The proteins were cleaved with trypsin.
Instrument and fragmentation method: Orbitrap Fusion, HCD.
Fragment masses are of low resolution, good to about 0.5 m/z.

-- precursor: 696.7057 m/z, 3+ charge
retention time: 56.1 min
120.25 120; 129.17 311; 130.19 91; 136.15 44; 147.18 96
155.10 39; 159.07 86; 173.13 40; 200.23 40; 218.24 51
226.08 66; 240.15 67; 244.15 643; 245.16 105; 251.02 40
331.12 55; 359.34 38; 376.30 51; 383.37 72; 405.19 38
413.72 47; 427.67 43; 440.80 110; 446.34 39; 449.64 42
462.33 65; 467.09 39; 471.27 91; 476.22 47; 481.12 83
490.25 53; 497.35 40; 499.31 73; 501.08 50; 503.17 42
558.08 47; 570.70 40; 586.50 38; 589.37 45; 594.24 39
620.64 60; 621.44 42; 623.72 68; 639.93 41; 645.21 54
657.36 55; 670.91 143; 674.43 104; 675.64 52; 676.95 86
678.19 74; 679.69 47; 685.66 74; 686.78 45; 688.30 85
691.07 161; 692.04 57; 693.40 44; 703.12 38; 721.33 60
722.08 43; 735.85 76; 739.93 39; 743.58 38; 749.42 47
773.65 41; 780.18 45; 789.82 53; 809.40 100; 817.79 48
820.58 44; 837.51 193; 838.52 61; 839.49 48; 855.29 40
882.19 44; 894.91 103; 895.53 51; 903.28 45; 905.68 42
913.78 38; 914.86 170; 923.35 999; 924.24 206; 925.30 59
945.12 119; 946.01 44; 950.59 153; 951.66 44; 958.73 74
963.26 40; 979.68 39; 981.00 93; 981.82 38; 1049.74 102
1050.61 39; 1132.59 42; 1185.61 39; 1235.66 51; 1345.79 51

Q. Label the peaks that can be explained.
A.
y1	147.18
y2	244.15
y3	359.34
y12^2	688.30
y17^2	945.12
y18^2	981.00
b2	200.23
b5	501.08
b15^2	809.40
b17^2	923.35
b3-NH3	240.15
b13-H2O^2	676.95
b3^2 or y1-H2O	129.17
precursor-H2O^3	691.07
F immonium	120.25

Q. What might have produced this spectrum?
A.
  KAGEDVIEDRGVTVFIDPK | very strong, 99%

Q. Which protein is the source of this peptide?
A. Iron-sulfur cluster assembly accessory protein (KEC54_22415, A0AAX3WE24), residues 54 to 72; it is shared, with other genes numbering 1.

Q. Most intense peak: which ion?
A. m/z 923.35 is due to b17^2, that is, the first 17 residues (KAGEDVIEDRGVTVFID), charge 2+.

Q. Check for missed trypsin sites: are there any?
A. Missed after K1 and R10; count 2.

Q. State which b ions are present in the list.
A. b2, b5, b15 and b17.